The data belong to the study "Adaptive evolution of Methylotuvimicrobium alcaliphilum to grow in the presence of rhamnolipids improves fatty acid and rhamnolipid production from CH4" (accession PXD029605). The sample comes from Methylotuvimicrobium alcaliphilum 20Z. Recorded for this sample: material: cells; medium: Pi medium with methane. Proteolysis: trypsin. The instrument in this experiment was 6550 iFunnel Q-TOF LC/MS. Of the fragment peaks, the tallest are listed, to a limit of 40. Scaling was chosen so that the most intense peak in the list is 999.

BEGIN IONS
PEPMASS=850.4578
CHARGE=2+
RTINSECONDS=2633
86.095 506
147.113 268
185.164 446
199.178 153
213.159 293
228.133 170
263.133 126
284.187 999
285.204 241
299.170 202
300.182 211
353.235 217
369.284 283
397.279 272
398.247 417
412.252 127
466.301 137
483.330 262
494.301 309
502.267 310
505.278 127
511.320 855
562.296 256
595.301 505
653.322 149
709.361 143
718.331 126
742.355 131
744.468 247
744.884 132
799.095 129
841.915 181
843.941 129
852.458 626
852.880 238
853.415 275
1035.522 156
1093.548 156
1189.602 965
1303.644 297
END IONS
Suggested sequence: VIALNPGPGATFGPNFK
Probability correct: 99%
Modified residues: none; Molecular formula: C80H122N20O21; Calculated monoisotopic mass: 1698.9093 Da; Intensity explained: 55%; Backbone bonds with an ion: 8 of 16; From protein: Nitrate ABC transporter, ATPase subunits C and D (MEALZ_2284, G4SU59); Position in protein: 236-252; Organism: Methylotuvimicrobium alcaliphilum; Measured neutral mass: 1698.901 Da; Order not fixed by the main ion series: V1-I2, A3-L4, P6-G7, P8-T11, P14-F16
Matched peaks: 147.113 is y1; 505.278 is y4; 562.296 is y5; 709.361 is y6; 1035.522 is y10; 1189.602 is y12; 595.301 is y12^2; 1303.644 is y13; 213.159 is b2; 397.279 is b4; 511.320 is b5; 494.301 is b5-NH3; 185.164 is a2; 369.284 is a4; 483.330 is a5; 228.133 is int. LN; 299.170 is int. ALN; 412.252 is int. IALN; 86.095 is imm(L/I)